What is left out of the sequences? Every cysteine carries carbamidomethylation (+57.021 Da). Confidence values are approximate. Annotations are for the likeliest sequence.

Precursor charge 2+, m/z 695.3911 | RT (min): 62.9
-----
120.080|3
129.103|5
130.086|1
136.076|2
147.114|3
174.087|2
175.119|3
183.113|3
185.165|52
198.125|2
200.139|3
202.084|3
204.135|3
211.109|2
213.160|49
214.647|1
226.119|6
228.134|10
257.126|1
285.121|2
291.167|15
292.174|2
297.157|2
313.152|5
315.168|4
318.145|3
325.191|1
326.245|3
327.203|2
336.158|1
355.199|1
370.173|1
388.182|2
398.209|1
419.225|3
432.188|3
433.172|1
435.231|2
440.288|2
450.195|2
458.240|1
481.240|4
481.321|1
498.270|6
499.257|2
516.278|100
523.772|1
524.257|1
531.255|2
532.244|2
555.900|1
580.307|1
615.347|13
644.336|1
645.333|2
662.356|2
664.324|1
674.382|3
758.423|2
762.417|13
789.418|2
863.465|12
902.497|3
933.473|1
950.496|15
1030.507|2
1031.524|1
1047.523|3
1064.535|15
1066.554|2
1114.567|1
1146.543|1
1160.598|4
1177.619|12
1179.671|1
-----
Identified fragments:
imm. F 120.080
y1-H2O 129.103
y1-NH3 130.086
y1 147.114
internal-NS-CO 174.087
a2 185.165
internal-PQ-CO 198.125
internal-LN-CO 200.139
internal-NS 202.084
y2 204.135
b2 213.160
internal-PQ 226.119
internal-LN 228.134
y3 291.167
internal-LNS-H2O 297.157
internal-PQS 313.152
internal-LNS 315.168
internal-STF-H2O 318.145
internal-VPQ 325.191
b3 326.245
internal-VLN 327.203
internal-STF 336.158
internal-PQSG 370.173
y4 419.225
b4 440.288
y5-H2O 498.270
y5-NH3 499.257
y5 516.278
y10-H2O^2 523.772
y10-NH3^2 524.257
y11-H2O^2 580.307
y6 615.347
y7 762.417
y8 863.465
y9-NH3 933.473
y9 950.496
y10-NH3 1047.523
y10 1064.535
y11-NH3 1160.598
y11 1177.619
Suggested sequence: LVLNSTFVPQSGK
Estimated confidence: confident, 99%
Modifications: none
Elemental formula: C63H104N16O19
Monoisotopic mass: 1388.7664 Da
Explained intensity: 86%
Residues the ladder does not order: L1-V2

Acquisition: Proteins were subjected to digestion with trypsin. Spectrometer: Q Exactive HF.